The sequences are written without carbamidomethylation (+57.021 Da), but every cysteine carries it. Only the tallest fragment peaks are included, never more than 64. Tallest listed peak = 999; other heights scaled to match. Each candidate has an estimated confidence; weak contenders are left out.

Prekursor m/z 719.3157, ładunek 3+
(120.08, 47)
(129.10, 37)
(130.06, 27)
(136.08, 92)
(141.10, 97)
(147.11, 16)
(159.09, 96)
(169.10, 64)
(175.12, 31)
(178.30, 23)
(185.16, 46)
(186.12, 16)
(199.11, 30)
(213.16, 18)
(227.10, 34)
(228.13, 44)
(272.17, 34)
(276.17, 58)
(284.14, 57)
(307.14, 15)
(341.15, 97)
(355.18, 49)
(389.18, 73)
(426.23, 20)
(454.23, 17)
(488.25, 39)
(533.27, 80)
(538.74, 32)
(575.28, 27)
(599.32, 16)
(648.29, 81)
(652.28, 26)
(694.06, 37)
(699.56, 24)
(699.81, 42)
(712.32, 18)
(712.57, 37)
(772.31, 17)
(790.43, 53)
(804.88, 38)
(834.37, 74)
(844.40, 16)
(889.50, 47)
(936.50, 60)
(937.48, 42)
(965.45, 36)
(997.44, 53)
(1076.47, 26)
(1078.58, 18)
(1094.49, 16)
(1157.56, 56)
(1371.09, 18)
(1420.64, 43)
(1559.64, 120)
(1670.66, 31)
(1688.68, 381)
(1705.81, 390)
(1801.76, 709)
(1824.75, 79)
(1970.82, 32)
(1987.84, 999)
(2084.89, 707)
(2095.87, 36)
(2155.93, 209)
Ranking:
1. APWIEQEGPEYWDQETR with a sodium ion in place of a proton (+21.982 Da) (unlocalised) (confidence 90%)
Protein match: HLA class I histocompatibility antigen, A alpha chain (HLA-A, P04439) | Species: Homo sapiens | Observed mass: 2154.925 Da
Ions assigned: 136.08 imm Y; 141.10 a2; 159.09 imm W; 169.10 b2; 175.12 y1; 276.17 y2; 284.14 internal-PW; 355.18 b3; 533.27 y4; 648.29 y5; 834.37 y6; 997.44 y7; 1559.64 y12; 1670.66 y13-18; 1688.68 y13; 1801.76 y14; 1970.82 y15-17; 1987.84 y15; 2084.89 y16; 2155.93 precursor

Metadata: The biological source of the sample is Homo sapiens. Affinity purification-mass spectrometry of Twin-Strep-tagged PD-1 expressed in Jurkat T cells to define the PD-1 interactome after contact with Raji B cells, with or without PD-L1 and the superantigen SEE. Cells were lysed before or 2 and 5 min after contact, with untagged PD-1 Jurkat cells as specificity controls, in three biological replicates. The runs here are peak lists from data-dependent runs used for spectral library building. Conditions of this sample: strain: Jurkat T cells with Raji B cells; material: cell lysate; extract: Strep-Tactin affinity purification of PD-1 complexes. Proteins were subjected to digestion with trypsin. Instrument of acquisition: Orbitrap Fusion Lumos. Fragment m/z values are singly charged equivalents where a charge could be assigned, and as recorded otherwise.